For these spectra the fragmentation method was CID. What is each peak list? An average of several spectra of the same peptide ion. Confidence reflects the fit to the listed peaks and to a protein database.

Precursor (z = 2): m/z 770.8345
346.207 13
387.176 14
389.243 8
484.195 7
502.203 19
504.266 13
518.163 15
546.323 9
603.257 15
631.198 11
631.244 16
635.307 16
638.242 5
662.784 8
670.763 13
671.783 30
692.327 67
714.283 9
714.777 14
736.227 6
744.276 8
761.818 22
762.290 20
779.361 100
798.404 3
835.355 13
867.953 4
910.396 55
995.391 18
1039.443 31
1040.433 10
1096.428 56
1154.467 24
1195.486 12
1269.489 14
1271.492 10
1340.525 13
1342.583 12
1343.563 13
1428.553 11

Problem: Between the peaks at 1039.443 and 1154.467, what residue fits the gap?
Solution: The separation is 115.024, consistent with aspartate (D) at residue mass 115.027.

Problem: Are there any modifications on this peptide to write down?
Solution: Modifications to report: none.

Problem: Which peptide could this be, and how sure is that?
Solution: ISADDEMSGMDLTR [99%]

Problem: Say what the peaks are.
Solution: 389.243 is y3 | 504.266 is y4 | 635.307 is y5 | 692.327 is y6 | 779.361 is y7 | 910.396 is y8 | 1039.443 is y9 | 1154.467 is y10 | 1269.489 is y11 | 1340.525 is y12 | 670.763 is y12++ | 714.283 is y13++ | 387.176 is b4 | 502.203 is b5 | 631.244 is b6 | 762.290 is b7 | 484.195 is b5-H2O | 744.276 is b7-H2O | 603.257 is a6 | 761.818 is prec-H2O++ | 714.777 is y13++ 13C | 1040.433 is y9 13C